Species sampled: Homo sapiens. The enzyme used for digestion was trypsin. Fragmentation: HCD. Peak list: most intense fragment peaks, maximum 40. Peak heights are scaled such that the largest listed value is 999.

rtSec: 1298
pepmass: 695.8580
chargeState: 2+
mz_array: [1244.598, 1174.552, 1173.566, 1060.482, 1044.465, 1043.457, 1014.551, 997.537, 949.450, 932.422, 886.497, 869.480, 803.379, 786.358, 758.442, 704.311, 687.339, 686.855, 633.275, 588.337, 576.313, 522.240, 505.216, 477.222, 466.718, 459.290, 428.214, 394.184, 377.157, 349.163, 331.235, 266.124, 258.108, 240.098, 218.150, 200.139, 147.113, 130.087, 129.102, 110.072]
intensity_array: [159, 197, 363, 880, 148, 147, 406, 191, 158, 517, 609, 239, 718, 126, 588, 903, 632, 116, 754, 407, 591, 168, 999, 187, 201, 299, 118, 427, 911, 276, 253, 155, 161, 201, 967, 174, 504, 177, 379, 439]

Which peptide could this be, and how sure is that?
(pyro)-QQHQQAVEQIAK 99%

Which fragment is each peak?
147.113: y1 | 218.150: y2 | 331.235: y3 | 459.290: y4 | 588.337: y5 | 758.442: y7 | 886.497: y8 | 1014.551: y9 | 576.313: y10²⁺ | 240.098: b2 | 377.157: b3 | 505.216: b4 | 633.275: b5 | 704.311: b6 | 803.379: b7 | 932.422: b8 | 466.718: b8²⁺ | 1060.482: b9 | 1173.566: b10 | 1244.598: b11 | 129.102: y1-H2O | 130.087: y1-NH3 | 200.139: y2-H2O | 869.480: y8-NH3 | 997.537: y9-NH3 | 786.358: b7-NH3 | 1043.457: b9-NH3 | 349.163: a3 | 477.222: a4 | 686.855: prec-H2O²⁺ | 687.339: prec-NH3²⁺ | 258.108: int. EQ | 266.124: int. QH | 394.184: int. QHQ | 428.214: int. QAVE | 522.240: int. QHQQ | 110.072: immonium H | 1044.465: b9-NH3 M+1

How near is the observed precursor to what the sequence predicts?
+1.0 ppm, based on a calculated m/z of 695.8573.

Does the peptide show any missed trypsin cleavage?
No site was missed.

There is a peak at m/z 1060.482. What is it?
Assignment for m/z 1060.482: b9, i.e. the first 9 residues (QQHQQAVEQ), charge 1+.